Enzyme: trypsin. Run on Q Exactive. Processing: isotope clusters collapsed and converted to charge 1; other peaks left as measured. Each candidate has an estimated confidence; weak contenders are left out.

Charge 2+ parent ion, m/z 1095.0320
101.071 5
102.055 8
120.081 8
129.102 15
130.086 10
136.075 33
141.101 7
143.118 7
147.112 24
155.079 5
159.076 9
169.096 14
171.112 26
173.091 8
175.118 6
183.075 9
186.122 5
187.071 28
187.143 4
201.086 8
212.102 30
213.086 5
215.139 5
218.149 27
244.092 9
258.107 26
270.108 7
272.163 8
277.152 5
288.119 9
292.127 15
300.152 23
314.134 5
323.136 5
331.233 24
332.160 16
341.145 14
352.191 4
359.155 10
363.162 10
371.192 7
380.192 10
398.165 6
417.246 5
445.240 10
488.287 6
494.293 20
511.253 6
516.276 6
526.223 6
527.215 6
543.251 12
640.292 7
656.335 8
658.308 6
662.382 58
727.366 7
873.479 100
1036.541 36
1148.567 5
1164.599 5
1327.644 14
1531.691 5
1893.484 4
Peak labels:
101.07 → immonium Q
102.06 → immonium E
120.08 → immonium F
129.10 → y1-H2O
130.09 → y1-NH3
136.08 → immonium Y
141.10 → int. PA-CO
143.12 → a2
147.11 → y1
155.08 → int. AT-H2O
159.08 → int. TG
169.10 → int. PA
171.11 → b2
173.09 → int. AT
183.08 → int. EA-H2O
187.07 → int. GE
201.09 → int. EA
212.10 → int. PN
218.15 → y2
244.09 → int. GEG
258.11 → int. GEA
270.11 → int. TGE-H2O
272.16 → a3
277.15 → int. YL
288.12 → int. TGE
292.13 → int. YQ
300.15 → b3
331.23 → y3
332.16 → int. PAY
359.16 → int. GEAT
371.19 → b4
380.19 → int. PNPA
445.24 → int. PAYL
494.29 → y4
511.25 → b6-H2O
516.28 → int. PAYLA
543.25 → int. PNPAY
640.29 → b7-H2O
656.34 → int. PNPAYL
658.31 → b7
662.38 → y6
873.48 → y8
1036.54 → y9
1164.60 → y10
1327.64 → y11
Likeliest peptide: LGEATGEGFYQYPNPAYLAK (prob. 0.99)
PTMs: none
Elemental formula: C102H145N23O31
Monoisotopic mass: 2188.0477 Da
Matched intensity: 87%
Bonds covered: 13 of 19
Neutral mass: 2188.049 Da